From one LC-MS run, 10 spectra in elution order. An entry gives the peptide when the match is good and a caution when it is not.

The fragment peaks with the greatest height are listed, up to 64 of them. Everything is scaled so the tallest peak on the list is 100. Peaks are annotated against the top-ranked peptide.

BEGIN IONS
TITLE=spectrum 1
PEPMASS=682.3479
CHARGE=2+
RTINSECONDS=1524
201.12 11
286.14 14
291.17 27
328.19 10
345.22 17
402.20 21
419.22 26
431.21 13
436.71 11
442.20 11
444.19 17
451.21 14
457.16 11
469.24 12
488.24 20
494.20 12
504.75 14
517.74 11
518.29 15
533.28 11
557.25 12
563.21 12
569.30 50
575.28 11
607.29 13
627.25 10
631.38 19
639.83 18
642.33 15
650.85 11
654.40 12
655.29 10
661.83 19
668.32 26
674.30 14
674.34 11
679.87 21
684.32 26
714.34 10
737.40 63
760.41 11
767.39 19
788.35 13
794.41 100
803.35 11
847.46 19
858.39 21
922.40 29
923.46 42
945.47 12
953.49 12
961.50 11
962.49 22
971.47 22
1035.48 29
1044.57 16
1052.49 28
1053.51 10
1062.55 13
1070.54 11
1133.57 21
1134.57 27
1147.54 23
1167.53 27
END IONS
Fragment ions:
345.22	y3+ +LGR
575.28	y5+ +DD
922.40	y8+ +AEM[Oxidation]
1035.48	y9+ +L
328.19	y3-NH3+
858.39	y8-CH4SO+
971.47	y9-CH4SO+
What it could be:
1) KTVLAEM[Oxidation]DDLGR (prob. 90%)
Mods: oxidation on M7
Share of listed intensity explained: 11%
Cleavages seen: 4 of 11
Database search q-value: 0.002
Residues the ladder does not order: K1-V3, A5-M7, L10-R12
Apparently also in the isolation window: EVATNSELVQSGK [z=2] - y3+ 291.17, y4+ 419.22, y5+ 518.29, y6+ 631.38, y9+ 961.50, y10+ 1062.55, y11+ 1133.57

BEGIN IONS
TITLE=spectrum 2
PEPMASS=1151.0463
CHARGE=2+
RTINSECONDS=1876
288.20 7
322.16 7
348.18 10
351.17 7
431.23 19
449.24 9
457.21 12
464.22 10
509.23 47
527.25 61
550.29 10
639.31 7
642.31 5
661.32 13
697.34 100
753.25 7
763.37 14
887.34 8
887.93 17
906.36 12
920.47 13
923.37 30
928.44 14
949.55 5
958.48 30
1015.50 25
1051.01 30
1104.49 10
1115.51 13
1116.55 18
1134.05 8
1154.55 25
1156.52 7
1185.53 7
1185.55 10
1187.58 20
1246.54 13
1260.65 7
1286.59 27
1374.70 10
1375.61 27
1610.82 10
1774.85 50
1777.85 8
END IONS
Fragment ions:
288.20	y2+ +IR
661.32	y5+ +EDE
958.48	y8+ +PVT
1015.50	y9+ +G
1116.55	y10+ +T
1187.58	y11+ +A
1774.85	y18+
887.93	y18++
1051.01	y22++
1115.51	y23++ +E
527.25	b6+
1185.53	b14+
1286.59	b15+ +T
351.17	b4-H2O+
509.23	b6-H2O+
What it could be:
1) AEPASAPASSSSAATGPVTEDEIR (prob. 90%)
Mods: none
Share of listed intensity explained: 47%
Cleavages seen: 9 of 23
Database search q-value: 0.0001
Residues the ladder does not order: P3-A6, P7-A13, P17-T19, E20-E22, I23-R24

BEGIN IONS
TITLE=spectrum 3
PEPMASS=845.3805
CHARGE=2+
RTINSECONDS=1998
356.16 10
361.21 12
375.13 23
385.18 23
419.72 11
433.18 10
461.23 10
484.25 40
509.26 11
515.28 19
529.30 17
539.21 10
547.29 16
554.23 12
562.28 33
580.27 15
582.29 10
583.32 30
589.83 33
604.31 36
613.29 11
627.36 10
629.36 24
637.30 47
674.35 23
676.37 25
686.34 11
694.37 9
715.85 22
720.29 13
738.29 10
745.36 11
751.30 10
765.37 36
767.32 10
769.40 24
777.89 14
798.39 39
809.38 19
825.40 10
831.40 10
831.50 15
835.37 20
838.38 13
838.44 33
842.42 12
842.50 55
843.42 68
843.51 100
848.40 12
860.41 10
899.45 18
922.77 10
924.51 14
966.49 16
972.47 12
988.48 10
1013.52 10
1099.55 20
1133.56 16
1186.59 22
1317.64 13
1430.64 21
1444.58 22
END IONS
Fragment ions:
361.21	y3+ +DVK
547.29	y4+ +W
604.31	y5+ +G
798.39	y7+ +GH
899.45	y8+ +T
1099.55	y10+ +SL
1186.59	y11+ +S
1430.64	y13+ +DE
765.37	y14++ +V
375.13	b3+ +C[Carbamidomethyl]VD
1444.58	b13+
What it could be:
1) C[Carbamidomethyl]VDESSLTGHGWDVK (prob. 99%)
Mods: carbamidomethylation on C1
Share of listed intensity explained: 20%
Cleavages seen: 11 of 14
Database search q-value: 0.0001
Residues the ladder does not order: S6-L7, G9-H10, V14-K15

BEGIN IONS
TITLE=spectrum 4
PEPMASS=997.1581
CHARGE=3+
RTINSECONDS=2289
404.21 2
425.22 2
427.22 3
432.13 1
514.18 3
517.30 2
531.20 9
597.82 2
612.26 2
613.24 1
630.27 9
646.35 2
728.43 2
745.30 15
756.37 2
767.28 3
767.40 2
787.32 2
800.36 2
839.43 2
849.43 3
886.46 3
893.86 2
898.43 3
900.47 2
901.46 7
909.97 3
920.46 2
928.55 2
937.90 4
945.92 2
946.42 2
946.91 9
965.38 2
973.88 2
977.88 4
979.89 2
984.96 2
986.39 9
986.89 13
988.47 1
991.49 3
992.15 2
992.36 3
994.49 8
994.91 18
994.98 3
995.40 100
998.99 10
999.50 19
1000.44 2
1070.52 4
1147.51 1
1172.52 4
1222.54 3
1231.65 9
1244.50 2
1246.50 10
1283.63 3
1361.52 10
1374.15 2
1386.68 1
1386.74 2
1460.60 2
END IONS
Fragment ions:
849.43	y9+
1172.52	y11+ +C[Carbamidomethyl]Y
425.22	b4+
756.37	b7+ +PFS
427.22	b8++ +P
994.49	y10-H2O+
900.47	b17-H2O++
991.49	p-NH3+++
What it could be:
1) SSLHPFSPPKPEDIATIC[Carbamidomethyl]YTSGTTGTPK (prob. 60%)

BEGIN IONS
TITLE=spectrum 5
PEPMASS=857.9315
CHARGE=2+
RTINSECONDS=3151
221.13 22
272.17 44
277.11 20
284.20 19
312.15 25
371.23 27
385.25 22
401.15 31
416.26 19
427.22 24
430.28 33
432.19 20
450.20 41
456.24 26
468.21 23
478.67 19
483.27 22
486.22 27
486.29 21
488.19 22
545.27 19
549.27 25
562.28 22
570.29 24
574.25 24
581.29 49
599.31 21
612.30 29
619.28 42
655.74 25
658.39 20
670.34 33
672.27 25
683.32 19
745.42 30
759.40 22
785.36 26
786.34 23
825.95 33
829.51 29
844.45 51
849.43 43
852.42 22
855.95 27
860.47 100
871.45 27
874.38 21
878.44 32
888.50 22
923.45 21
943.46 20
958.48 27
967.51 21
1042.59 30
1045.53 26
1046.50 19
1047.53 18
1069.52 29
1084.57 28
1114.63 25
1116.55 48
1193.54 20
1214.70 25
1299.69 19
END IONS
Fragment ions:
871.45	y7+
958.48	y8+ +S
1045.53	y9+ +S
1116.55	y10+ +A
486.22	b5+
599.31	b6+ +L
670.34	b7+ +A
468.21	b5-H2O+
581.29	b6-H2O+
849.43	p-NH3++
What it could be:
1) [Gln->pyro-Glu]-QLSSSLASSGYDLIYK (prob. 90%)
Mods: cyclisation to pyroglutamate on the N-terminus
Share of listed intensity explained: 18%
Cleavages seen: 5 of 15
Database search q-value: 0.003
Residues the ladder does not order: Q1-S5, G10-K16

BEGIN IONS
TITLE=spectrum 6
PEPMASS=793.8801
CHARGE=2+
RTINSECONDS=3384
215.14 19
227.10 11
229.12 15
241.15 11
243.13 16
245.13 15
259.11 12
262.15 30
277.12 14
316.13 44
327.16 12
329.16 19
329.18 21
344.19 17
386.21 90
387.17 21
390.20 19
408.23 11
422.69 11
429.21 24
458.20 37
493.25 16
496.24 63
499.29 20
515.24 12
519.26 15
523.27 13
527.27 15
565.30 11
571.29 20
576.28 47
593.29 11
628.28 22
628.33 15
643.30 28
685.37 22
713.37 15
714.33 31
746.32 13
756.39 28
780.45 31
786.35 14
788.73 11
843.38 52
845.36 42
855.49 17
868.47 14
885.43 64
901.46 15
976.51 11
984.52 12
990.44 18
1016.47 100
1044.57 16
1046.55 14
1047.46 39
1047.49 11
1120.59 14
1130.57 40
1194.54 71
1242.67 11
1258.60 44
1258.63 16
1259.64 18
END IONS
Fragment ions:
496.24	y4+
643.30	y5+ +F
756.39	y6+ +L
885.43	y7+ +E
1016.47	y8+ +M
1258.60	y10+ +EL
329.16	b3+ +AAW
458.20	b4+ +E
571.29	b5+ +L
714.33	y11-NH3++
387.17	internal-AWE
390.20	internal-ELF
What it could be:
1) AAWELMELFYADK (prob. 99%)
Mods: none
Share of listed intensity explained: 30%
Cleavages seen: 7 of 12
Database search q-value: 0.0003
Residues the ladder does not order: A1-W3, Y10-K13

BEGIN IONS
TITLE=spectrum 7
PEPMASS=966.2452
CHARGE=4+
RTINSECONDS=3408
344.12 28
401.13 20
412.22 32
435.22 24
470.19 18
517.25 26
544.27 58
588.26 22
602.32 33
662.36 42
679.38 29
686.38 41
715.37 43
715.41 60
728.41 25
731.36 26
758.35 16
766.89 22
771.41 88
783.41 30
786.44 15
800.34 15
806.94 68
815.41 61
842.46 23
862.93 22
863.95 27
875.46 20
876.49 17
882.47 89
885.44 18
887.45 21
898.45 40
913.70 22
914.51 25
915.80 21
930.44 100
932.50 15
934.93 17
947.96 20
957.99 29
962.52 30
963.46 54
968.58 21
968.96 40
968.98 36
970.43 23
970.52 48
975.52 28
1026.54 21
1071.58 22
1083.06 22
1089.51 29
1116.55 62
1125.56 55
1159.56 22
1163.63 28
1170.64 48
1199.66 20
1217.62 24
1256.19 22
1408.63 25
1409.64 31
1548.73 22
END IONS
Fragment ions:
686.38	y6+
815.41	y7+ +E
930.44	y8+ +D
1116.55	y10+ +SV
1408.63	y12+ +YE
1125.56	y21++
1217.62	y23++ +IA
715.41	b6+
1071.58	b10+
1170.64	b11+ +V
771.41	b14++ +EEI
806.94	b15++ +A
863.95	b17++ +GG
962.52	b19-NH3++
1026.54	b20-H2O++
1083.06	b21-H2O++
435.22	internal-SAIY
1409.64	y12+ iso1
What it could be:
1) IYNKPVPGTTVEEIAGGLTEISAIYESVDEPEEALK (prob. 90%)
Mods: none
Share of listed intensity explained: 39%
Cleavages seen: 12 of 35
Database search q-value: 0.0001
Protein: Protein KINESIN LIGHT CHAIN-RELATED 1 (KLCR1, O81629)
Position in protein: 378-413
Protein's organism: Arabidopsis thaliana
Residues the ladder does not order: I1-V6, P7-T10, L18-I24, Y25-E26, S27-V28, P31-K36

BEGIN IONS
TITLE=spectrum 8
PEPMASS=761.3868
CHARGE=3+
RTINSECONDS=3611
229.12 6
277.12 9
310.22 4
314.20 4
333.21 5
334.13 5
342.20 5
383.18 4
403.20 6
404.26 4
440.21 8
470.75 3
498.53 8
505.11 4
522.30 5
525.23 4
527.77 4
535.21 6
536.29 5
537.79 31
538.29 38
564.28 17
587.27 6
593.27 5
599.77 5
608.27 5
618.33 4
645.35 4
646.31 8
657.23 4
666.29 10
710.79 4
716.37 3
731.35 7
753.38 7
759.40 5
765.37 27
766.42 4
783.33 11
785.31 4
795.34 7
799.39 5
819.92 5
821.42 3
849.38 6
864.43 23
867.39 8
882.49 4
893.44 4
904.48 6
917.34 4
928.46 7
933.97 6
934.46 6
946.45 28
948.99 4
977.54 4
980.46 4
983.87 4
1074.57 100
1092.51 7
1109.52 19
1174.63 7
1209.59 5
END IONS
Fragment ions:
666.29	y6+
765.37	y7+ +V
383.18	y7++
864.43	y8+ +V
1074.57	y10+ +PL
537.79	y10++
229.12	b2+ +DL
342.20	b3+ +L
799.39	b8+
946.45	b9+ +F
1109.52	b10+ +Y
928.46	b9-H2O+
310.22	internal-VPL
403.20	internal-TPGF
564.28	internal-PGFYV
538.29	y10++ iso1
What it could be:
1) DLLSDTPGFYVPLVVDETSSK (prob. 90%)
Mods: none
Share of listed intensity explained: 56%
Cleavages seen: 9 of 20
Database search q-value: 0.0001
Residues the ladder does not order: D1-L2, S4-G8, P12-L13, D16-K21

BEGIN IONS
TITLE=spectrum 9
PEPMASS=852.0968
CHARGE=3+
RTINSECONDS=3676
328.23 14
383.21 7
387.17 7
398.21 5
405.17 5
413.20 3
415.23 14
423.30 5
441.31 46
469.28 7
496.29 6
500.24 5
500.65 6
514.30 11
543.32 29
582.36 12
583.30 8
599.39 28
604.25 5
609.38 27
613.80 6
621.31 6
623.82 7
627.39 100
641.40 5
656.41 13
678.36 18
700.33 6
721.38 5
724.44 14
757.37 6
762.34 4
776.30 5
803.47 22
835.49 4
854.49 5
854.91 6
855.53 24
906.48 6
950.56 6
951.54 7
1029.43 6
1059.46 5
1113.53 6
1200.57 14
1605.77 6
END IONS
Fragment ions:
543.32	y5+
656.41	y6+ +L
803.47	y7+ +F
721.38	y13++
1113.53	b9+
1200.57	b10+ +S
What it could be:
1) [Gln->pyro-Glu]-QELFFSHQLSPGSYFFLPLGTR (prob. 90%)
Mods: cyclisation to pyroglutamate on the N-terminus
Share of listed intensity explained: 16%
Cleavages seen: 5 of 21
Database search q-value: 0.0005
Residues the ladder does not order: Q1-L9, P11-F15, P18-R22

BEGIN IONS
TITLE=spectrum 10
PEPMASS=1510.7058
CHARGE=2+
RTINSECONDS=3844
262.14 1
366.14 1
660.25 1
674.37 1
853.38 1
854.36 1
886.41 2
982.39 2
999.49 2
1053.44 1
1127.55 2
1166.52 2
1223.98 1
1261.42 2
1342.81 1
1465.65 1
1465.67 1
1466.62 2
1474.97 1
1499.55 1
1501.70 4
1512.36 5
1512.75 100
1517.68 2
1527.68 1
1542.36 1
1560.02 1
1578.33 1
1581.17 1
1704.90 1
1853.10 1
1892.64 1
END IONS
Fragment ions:
262.14	y2+ +DK
982.39	y8+
1053.44	y9+ +A
1166.52	y10+ +L
1465.65	y13+ +GNQ
886.41	b8+
999.49	b9+ +I
1127.55	b10+ +Q
1501.70	p-H2O++
What it could be:
1) IEDSIEQAIQWLEGNQLAEADEFEDK (prob. 90%)
Mods: none
Share of listed intensity explained: 12%
Cleavages seen: 8 of 25
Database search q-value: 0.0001
Residues the ladder does not order: I1-A8, W11-E13, G14-Q16, E19-E24, D25-K26

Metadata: The sample was obtained from Arabidopsis thaliana. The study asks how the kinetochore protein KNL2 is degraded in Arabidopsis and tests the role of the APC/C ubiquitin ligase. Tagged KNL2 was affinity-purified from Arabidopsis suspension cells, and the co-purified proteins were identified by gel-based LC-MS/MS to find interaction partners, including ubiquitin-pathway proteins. Proteins were proteolysed with trypsin. Run on maXis.